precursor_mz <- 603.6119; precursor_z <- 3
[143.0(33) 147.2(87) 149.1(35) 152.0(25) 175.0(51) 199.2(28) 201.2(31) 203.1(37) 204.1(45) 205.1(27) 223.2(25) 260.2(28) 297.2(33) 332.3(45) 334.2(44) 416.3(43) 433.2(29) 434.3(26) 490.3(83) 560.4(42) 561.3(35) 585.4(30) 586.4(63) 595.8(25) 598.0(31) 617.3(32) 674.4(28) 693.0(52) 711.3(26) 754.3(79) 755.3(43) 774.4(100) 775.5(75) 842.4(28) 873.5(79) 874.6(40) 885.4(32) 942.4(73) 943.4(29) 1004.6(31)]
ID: (ac)-SSEDRHLGSSC(cam)GSFIK (99%)
Mods: acetylation on the N-terminus and carbamidomethylation on C11 | Formula: C74H117N23O28S | Explained intensity: 32% | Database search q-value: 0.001 | Protein: Steroid hormone receptor ERR2 (Esrrb, Q61539) | Location: 2-17 | Protein's organism: Mus musculus
Explained peaks: 147.2 y1, 199.2 b2-18, 204.1 y3^2, 260.2 y2, 433.2 a4 or b12-18^3, 598.0 precursor-18^3, 617.3 b5, 711.3 y6, 754.3 b6, 755.3 b6 isotope, 885.4 y8, 942.4 y9, 943.4 y9 isotope

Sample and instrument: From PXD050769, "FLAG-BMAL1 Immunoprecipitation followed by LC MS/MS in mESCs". The sample derives from Mus musculus. Recorded for this sample: strain: embryonic stem cells; material: nuclear extract; genotype: FLAG-BMAL1 expressing; treatment: anti-FLAG immunoprecipitation; extract: anti-FLAG pull-down, on-bead tryptic digest. Peptides were produced with trypsin as the protease. The peptide ions were fragmented by HCD; the mass spectrometer was LTQ Orbitrap. Fragments were measured at unit resolution, so match them within 0.5 m/z.